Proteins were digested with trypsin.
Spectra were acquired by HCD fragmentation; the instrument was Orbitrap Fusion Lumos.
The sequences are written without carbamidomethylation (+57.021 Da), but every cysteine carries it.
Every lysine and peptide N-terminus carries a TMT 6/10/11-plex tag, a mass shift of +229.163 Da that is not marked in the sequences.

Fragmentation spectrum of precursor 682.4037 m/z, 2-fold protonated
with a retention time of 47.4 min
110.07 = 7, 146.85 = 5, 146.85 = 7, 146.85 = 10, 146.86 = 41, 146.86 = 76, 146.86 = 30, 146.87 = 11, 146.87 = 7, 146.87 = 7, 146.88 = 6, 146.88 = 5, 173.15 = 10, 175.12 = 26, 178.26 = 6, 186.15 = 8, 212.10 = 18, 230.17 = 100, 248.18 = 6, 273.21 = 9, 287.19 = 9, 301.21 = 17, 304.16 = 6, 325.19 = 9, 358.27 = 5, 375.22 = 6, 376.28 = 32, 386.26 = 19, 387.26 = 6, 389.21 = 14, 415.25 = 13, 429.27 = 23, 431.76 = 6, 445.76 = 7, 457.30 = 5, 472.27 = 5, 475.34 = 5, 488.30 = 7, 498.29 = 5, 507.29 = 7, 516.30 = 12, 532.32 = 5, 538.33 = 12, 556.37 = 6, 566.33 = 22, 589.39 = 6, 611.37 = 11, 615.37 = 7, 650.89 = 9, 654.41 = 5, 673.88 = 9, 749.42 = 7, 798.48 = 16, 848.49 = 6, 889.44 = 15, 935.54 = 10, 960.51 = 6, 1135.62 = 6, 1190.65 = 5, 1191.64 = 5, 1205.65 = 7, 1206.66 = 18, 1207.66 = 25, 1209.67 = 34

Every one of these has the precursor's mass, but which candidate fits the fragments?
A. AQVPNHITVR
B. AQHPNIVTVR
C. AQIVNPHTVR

Select B (AQHPNIVTVR). Match counts for b and y ions: 6 for A, 8 for B and 5 for C.

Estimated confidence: 0.99
Fragment matches: y1 (175.12) | y7 (798.48) | y8 (935.54) | b1 (301.21) | b2 (429.27) | b3 (566.33) | b5 2+ (389.21) | b6 2+ (445.76) | a1 (273.21) | a3 (538.33) | internal-PNI (325.19) | H immonium (110.07) | tag ion (230.17)